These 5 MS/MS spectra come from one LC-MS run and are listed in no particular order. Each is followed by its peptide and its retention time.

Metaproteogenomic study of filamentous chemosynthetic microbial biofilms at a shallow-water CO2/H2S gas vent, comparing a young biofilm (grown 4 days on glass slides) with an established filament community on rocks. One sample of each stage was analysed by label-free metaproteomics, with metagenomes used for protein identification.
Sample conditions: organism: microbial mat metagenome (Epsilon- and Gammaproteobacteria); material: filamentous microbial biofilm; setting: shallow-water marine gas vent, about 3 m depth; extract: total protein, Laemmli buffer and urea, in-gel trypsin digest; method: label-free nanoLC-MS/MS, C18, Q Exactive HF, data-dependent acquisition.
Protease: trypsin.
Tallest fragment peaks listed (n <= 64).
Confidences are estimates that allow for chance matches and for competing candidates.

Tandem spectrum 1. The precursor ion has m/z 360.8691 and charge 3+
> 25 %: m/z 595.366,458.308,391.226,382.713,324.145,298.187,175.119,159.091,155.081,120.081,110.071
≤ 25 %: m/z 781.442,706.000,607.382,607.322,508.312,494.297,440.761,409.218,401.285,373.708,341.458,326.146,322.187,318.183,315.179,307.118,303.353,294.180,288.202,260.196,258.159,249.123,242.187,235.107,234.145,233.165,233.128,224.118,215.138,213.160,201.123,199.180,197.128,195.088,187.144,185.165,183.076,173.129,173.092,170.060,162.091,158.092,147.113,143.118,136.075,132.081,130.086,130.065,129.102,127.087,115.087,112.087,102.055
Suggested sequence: EAVWHGLIR, 0.99
Ion assignments: 102.055: a1, 110.071: immonium H, 112.087: immonium R-NH3, 158.092: y1-NH3, 159.091: immonium W, 173.092: a2, 175.119: y1, 183.076: b2-H2O, 195.088: internal HG, 288.202: y2, 298.187: y5^2+, 324.145: internal WH, 382.713: y6-NH3^2+, 391.226: y6^2+, 401.285: y3, 440.761: y7^2+, 458.308: y4, 595.366: y5, 781.442: y6
Retention time: 93.7 min

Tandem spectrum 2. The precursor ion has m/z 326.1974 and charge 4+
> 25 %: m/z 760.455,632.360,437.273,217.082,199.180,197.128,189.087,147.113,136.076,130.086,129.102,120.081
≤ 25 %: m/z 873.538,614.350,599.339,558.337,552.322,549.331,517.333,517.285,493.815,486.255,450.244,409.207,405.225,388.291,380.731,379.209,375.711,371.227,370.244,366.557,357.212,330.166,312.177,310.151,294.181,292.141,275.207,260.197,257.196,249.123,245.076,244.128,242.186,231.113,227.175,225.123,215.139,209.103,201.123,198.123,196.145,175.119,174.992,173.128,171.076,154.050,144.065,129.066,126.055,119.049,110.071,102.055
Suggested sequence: VSEIIKDEIKK, 0.99
Ion assignments: 102.055: immonium E, 129.102: y1-H2O, 130.086: y1-NH3, 147.113: y1, 257.196: y2-H2O, 275.207: y2, 330.166: internal SEI, 357.212: internal IKD, 371.227: internal EIK, 380.731: y6^2+, 388.291: y3, 437.273: y7^2+, 486.255: internal IKDE, 493.815: y8^2+, 517.333: y4, 549.331: y9-H2O^2+, 558.337: y9^2+, 614.350: y5-H2O, 632.360: y5, 760.455: y6, 873.538: y7
Retention time: 53.2 min

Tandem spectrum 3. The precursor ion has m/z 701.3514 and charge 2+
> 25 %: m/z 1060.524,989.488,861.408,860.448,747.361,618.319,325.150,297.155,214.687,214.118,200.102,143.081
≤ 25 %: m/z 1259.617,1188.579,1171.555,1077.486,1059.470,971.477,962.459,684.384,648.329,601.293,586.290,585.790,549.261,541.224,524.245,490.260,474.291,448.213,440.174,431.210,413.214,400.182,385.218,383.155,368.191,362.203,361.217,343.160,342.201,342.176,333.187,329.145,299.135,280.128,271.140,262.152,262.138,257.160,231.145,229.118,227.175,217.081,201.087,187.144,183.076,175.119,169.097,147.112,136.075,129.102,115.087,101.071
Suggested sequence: AAAQAELEQEVSR, 0.99
Ion assignments: 101.071: immonium Q, 115.087: a2, 143.081: b2, 175.119: y1, 183.076: internal AE-H2O, 200.102: internal AQ, 201.087: internal AE, 214.118: b3, 229.118: internal EV, 262.152: y2, 271.140: internal AAQ, 325.150: b4-NH3, 329.145: internal QAE, 342.176: b4, 361.217: y3, 385.218: a5, 400.182: internal AQAE, 413.214: b5, 490.260: y4, 524.245: b6-H2O, 585.790: y10-H2O^2+, 586.290: y10-H2O^2+ M+1, 601.293: y5-NH3, 618.319: y5, 747.361: y6, 860.448: y7, 971.477: y8-H2O, 989.488: y8, 1060.524: y9, 1171.555: y10-NH3, 1188.579: y10, 1259.617: y11
Retention time: 68.4 min

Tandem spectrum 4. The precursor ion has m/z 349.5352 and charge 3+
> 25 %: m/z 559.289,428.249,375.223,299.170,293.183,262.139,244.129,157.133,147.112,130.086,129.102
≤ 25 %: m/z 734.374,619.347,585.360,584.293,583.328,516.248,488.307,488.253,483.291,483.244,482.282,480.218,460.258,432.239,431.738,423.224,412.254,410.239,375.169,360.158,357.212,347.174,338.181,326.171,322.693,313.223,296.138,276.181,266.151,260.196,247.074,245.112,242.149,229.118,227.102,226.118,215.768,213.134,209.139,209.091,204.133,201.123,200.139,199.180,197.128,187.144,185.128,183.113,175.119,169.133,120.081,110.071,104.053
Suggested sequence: AIKDMIIDK, 0.99
Ion assignments: 104.053: immonium M, 129.102: y1-H2O, 130.086: y1-NH3, 147.112: y1, 157.133: a2, 185.128: b2, 201.123: internal ID-CO, 229.118: internal ID, 244.129: y2-H2O, 245.112: y2-NH3, 247.074: internal DM, 262.139: y2, 313.223: b3, 357.212: y3-H2O, 360.158: internal DMI, 375.169: internal KDM, 375.223: y3, 410.239: b4-H2O, 423.224: y7-NH3^2+, 428.249: b4, 431.738: y7^2+, 432.239: y7^2+ M+1, 488.253: internal IKDM, 488.307: y4, 559.289: b5, 619.347: y5, 734.374: y6
Retention time: 70.0 min

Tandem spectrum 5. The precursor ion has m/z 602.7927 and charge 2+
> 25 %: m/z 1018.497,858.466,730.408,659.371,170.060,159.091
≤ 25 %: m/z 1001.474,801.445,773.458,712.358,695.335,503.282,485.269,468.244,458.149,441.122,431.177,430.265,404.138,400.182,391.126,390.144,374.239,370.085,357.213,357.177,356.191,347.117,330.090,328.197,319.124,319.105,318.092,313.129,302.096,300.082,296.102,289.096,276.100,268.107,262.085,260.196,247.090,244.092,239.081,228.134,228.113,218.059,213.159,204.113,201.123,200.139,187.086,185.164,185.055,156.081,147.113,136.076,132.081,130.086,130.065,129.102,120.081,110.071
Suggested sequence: WC[+57.0215]GAAGVENIK, 0.99
Ion assignments: 129.102: y1-H2O, 130.086: y1-NH3, 147.113: y1, 159.091: immonium W, 200.139: internal NI-CO, 218.059: internal C[+57.0215]G, 228.134: internal NI, 244.092: internal EN, 260.196: y2, 289.096: internal C[+57.0215]GA, 319.124: a2, 347.117: b2, 357.177: internal ENI, 357.213: y3-NH3, 374.239: y3, 400.182: internal GVEN, 404.138: b3, 485.269: y4-H2O, 503.282: y4, 659.371: y6, 730.408: y7, 801.445: y8, 858.466: y9, 1001.474: y10-NH3, 1018.497: y10
Retention time: 74.3 min